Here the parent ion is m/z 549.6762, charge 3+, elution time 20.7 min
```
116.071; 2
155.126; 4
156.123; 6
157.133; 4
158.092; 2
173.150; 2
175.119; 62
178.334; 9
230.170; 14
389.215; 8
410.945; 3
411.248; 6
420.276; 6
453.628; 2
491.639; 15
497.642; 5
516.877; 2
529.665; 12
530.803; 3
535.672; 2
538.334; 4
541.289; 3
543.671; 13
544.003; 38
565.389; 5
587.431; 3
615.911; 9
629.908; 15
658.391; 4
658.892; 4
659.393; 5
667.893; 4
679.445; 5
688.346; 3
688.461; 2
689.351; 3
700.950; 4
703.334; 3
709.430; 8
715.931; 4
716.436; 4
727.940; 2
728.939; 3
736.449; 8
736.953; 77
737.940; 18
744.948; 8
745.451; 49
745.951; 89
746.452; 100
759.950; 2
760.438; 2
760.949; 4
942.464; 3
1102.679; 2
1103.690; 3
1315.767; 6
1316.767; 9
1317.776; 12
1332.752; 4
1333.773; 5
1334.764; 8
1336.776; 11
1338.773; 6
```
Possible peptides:
1. [+229.1629]-K[+229.1629]K[+229.1629]ANEVDR - 99%
Formula: C63[13C]12H130N17[15N]3O20
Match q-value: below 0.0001
Order taken from the database: A3-N4
Peak assignments: 158.092 [y1-NH3], 175.119 [y1], 230.170 [intact tag], 389.215 [y3], 530.803 [y7²⁺], 543.671 [precursor-H2O³⁺], 544.003 [precursor-NH3³⁺], 565.389 [b4²⁺], 587.431 [b1], 629.908 [b5²⁺], 679.445 [b6²⁺], 703.334 [y6], 736.953 [b7²⁺]

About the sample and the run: This sample is of Homo sapiens origin. Sample details: material: cultured cells. Protease used: trypsin. Instrument = Orbitrap Fusion Lumos; fragmentation = HCD.